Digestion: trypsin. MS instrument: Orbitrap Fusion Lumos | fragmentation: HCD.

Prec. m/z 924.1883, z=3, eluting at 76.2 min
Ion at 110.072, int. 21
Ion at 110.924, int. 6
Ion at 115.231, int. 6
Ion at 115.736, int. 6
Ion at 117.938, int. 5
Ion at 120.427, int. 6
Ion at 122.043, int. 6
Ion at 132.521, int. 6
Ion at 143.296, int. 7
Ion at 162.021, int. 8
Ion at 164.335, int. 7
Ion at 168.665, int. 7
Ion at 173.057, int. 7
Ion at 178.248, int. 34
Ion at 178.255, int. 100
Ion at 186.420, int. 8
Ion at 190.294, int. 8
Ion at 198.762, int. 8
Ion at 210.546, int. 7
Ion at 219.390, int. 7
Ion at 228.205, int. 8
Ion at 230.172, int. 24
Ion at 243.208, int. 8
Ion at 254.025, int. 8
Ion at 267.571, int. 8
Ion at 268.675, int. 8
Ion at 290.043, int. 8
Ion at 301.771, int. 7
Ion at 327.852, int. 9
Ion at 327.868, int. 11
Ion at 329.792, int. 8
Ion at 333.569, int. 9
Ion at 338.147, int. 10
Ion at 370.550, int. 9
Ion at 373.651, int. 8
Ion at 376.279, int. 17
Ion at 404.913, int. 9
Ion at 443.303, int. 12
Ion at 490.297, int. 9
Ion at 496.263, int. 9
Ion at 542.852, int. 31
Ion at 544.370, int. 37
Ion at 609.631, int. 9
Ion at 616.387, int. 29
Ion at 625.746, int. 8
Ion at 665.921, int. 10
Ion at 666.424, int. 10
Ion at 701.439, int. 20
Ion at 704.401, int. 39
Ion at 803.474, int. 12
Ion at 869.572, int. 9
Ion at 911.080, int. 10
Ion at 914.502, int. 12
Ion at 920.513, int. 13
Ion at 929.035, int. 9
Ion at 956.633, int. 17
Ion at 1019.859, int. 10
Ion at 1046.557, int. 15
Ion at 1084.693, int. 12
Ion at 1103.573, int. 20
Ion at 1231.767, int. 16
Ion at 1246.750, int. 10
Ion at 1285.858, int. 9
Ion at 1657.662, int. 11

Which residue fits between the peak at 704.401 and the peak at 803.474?
A difference of 99.073 is observed; it matches valine (V), residue mass 99.068.

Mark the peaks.
imm(H) = 110.072, intact tag = 230.172, internal AEH = 338.147, y1 = 376.279, b4(2+) = 443.303, b6(2+) = 542.852, y3 = 544.370, b7(2+) = 616.387, b8(2+) = 665.921, b8(2+) M+1 = 666.424, b9(2+) = 701.439, y4 = 704.401, y5 = 803.474, y6-NH3 = 914.502, b13(2+) = 920.513, b5 = 956.633, y7 = 1046.557, b6 = 1084.693, y8 = 1103.573, b7 = 1231.767

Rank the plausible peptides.
(tmt)-K(tmt)VQAAQFVAEHGDQVC(cam)PAK(tmt) (prob. 99%)

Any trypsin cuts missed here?
1 left uncut: after K1.

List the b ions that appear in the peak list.
b4, b5, b6, b7, b8, b9 and b13.